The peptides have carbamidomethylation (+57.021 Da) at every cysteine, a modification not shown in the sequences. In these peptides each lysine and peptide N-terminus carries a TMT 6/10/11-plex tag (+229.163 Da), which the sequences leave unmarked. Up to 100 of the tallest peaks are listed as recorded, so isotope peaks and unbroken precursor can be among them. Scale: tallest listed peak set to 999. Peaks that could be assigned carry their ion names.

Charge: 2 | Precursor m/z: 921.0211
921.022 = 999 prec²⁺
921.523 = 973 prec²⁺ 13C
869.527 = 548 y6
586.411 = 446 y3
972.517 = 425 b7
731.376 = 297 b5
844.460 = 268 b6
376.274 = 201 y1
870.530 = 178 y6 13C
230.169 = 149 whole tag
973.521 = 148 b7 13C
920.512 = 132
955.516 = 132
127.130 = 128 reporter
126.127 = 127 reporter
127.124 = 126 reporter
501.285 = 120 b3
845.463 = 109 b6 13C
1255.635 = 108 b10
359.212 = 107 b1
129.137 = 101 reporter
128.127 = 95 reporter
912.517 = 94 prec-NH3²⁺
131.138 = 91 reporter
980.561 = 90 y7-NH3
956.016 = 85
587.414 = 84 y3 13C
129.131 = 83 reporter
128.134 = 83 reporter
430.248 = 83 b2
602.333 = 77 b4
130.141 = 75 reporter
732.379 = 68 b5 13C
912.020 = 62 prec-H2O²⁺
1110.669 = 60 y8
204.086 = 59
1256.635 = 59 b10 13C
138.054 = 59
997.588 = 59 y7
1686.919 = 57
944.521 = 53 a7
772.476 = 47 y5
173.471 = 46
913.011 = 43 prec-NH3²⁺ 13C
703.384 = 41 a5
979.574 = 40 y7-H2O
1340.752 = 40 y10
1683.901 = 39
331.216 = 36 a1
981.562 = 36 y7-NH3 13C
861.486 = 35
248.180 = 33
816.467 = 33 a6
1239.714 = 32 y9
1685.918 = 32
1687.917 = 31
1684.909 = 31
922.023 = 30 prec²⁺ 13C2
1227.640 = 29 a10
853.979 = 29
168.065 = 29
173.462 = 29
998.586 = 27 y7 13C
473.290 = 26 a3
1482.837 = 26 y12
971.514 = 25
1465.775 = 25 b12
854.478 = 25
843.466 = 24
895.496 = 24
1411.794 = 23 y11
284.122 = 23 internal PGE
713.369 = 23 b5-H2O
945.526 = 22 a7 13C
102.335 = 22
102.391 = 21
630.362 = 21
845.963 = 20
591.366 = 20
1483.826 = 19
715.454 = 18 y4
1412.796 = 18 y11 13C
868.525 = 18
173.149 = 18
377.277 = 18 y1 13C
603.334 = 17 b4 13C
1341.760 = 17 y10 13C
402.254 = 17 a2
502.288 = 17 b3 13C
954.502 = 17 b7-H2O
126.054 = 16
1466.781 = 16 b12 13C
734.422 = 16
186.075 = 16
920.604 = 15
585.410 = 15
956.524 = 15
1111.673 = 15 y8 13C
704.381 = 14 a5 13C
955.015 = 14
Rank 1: EAATEIQPGEPIK - very high, 99%
PTMs: only the fixed ones
Molecular formula: C76[13C]8H139N17[15N]2O26
Mass error: -3.9 ppm
Matched intensity: 86%
Cleavages seen: 11 of 12
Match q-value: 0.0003
Protein: Putative curved DNA-binding protein (CTHT_0023380, G0S4S7)
Observed mass: 1840.028 Da
Residues the ladder does not order: P11-I12

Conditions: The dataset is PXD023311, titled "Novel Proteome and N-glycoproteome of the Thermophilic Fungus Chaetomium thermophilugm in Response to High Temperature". In terms of species, the sample is from Thermochaetoides thermophila. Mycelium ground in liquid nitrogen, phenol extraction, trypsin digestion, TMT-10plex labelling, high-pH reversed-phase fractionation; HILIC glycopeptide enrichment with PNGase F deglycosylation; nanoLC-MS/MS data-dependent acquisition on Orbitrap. Experimental condition: strain: CGMCC 3.17990; material: mycelium; medium: CCM medium; time: 3 days growth; temperature: 30, 50 and 55 °C mixed in one TMT set; fraction: 6. enzyme=trypsin. The fragmentation method was HCD, and the measurements were made on Q Exactive Plus.